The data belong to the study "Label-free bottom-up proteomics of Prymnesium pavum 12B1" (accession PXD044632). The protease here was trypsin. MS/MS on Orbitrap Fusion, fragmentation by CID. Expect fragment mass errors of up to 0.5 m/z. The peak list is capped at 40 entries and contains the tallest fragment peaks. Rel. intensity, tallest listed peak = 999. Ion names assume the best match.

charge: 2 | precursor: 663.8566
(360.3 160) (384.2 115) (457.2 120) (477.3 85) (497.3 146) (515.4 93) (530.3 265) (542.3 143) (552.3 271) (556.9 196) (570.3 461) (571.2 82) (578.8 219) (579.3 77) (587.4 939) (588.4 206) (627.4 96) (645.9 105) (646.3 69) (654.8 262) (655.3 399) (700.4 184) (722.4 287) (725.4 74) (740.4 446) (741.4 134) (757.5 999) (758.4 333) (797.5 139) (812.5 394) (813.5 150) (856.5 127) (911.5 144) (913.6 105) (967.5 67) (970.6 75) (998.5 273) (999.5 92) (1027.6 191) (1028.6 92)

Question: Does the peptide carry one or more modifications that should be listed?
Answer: Nope.

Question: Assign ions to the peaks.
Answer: 360.3: y3+ +NAR; 530.3: y5+ +GL; 587.4: y6+ +G; 700.4: y7+ +I; 757.5: y8+ +G; 856.5: y9+ +V; 913.6: y10+ +G; 457.2: y10++; 970.6: y11+ +G; 1027.6: y12+ +G; 578.8: y13++ +E; 570.3: b7+; 627.4: b8+ +G; 740.4: b9+ +I; 797.5: b10+ +G; 967.5: b12+ +GL; 552.3: b7-H2O+; 722.4: b9-H2O+; 542.3: a7+; 655.3: parent-H2O++; 571.2: b7+ 13C; 588.4: y6+ 13C; 741.4: b9+ 13C; 758.4: y8+ 13C; 1028.6: y12+ 13C

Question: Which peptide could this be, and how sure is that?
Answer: GIEGGGVGIGGLNAR, secure

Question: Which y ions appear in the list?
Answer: y3, y5, y6, y7, y8, y9, y10, y11, y12 and y13.

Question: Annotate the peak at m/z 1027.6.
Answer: mz=1027.6; ion=y12+; description=the last 12 residues (GGGVGIGGLNAR), charge 1+